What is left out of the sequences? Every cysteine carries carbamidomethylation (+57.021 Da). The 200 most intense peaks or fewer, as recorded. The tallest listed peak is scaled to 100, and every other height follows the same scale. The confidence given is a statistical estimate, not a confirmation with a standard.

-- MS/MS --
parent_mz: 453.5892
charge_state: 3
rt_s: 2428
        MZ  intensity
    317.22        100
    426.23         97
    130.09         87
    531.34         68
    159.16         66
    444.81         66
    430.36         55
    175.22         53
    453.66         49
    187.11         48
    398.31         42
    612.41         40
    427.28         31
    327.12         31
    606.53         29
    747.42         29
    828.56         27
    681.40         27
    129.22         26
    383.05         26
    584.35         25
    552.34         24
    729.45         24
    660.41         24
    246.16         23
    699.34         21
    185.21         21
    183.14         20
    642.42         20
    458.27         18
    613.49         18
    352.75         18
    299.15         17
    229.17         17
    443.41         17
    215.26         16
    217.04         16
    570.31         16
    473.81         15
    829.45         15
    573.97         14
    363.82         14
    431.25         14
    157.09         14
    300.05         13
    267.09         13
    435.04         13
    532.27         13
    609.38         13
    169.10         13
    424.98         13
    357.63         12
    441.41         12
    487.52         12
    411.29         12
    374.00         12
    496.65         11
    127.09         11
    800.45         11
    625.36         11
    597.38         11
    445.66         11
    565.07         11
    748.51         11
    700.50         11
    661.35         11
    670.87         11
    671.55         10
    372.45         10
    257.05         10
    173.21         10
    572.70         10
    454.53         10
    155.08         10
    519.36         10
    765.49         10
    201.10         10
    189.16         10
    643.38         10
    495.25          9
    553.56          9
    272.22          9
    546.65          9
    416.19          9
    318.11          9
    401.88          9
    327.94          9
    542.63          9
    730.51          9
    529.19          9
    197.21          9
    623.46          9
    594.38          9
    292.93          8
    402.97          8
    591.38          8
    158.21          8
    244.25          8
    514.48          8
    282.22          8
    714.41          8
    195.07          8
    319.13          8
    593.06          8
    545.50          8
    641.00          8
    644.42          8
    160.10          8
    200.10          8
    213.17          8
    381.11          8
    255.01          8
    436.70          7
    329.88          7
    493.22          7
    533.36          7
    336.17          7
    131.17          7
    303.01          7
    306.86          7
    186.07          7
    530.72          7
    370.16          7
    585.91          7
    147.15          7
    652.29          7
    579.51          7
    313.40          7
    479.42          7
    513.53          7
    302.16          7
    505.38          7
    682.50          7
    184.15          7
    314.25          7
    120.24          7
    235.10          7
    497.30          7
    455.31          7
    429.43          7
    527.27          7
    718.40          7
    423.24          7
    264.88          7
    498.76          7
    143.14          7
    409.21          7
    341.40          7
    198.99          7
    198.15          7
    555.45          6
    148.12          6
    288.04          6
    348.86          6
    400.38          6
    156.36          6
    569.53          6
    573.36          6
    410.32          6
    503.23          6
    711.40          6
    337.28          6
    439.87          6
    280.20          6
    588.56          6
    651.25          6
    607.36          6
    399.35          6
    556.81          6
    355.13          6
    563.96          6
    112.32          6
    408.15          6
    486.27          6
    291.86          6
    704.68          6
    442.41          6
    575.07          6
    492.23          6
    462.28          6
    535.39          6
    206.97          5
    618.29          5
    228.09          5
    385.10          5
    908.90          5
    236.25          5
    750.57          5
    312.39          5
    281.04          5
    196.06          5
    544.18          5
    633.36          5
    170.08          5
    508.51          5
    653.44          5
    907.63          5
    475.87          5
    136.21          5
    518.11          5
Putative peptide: RAVVWSETIAAR
Assignment confidence: confident, 99%
Not ruled out: nothing close
PTMs: none
Elemental formula: C60H99N19O17
Matched intensity: 31%
Bonds covered: 9 of 11
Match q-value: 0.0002
Protein match: CoA ester lyase (BK022_19255, A0A1S1P2F1)
Residues: 281-292
Protein's organism: Methylorubrum extorquens
Stretches of unproven order: R1-V3
Matched peaks: y3 at 317.22, b4 at 426.23, y5 at 531.34, immonium W at 159.16, y4 at 430.36, y1 at 175.22, a4 at 398.31, b5 at 612.41, b4+i at 427.28, b3 at 327.12, y7 at 747.42, y6 at 660.41, y2 at 246.16, b6 at 699.34, b5+i at 613.49, y3-H2O or a3 at 299.15, y2-NH3 at 229.17, y4+i at 431.25, y1-H2O at 157.09, y5+i at 532.27, y7+i at 748.51, b6+i at 700.50, y6+i at 661.35, b5-H2O at 594.38

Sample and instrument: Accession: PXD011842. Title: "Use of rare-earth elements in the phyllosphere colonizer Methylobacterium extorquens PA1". Species: Methylorubrum extorquens PA1. Sample conditions: strain: PA1; material: bacterial cells; setting: in planta (Arabidopsis thaliana phyllosphere). Enzymatic digestion was performed using trypsin. Fragmentation by HCD; spectra measured on Orbitrap Fusion. Fragment masses are of low resolution, good to about 0.5 m/z.